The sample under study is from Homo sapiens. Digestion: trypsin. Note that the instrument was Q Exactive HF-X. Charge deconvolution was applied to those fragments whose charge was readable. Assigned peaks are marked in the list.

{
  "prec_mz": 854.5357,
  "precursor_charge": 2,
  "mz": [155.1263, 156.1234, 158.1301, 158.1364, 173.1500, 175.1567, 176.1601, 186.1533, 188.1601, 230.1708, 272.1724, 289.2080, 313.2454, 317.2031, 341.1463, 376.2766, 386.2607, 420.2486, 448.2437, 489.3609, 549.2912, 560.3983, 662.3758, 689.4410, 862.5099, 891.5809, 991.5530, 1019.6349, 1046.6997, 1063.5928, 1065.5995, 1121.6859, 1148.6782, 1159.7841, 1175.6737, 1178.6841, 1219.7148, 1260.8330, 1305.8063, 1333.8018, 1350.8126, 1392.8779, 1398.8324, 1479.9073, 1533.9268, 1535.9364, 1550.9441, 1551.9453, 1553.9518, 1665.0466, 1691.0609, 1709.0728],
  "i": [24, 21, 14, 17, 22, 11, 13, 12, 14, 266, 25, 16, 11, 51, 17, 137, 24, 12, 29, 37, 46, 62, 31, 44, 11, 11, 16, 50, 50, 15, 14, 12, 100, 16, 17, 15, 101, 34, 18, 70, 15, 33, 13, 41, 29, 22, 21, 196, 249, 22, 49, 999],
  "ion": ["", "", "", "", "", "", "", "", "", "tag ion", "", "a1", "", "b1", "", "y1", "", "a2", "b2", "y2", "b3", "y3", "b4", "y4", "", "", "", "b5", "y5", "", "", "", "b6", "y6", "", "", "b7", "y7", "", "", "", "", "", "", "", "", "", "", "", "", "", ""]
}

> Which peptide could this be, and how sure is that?
  [TMT6plex]-SMTLK[TMT6plex]EAIK[TMT6plex] 99%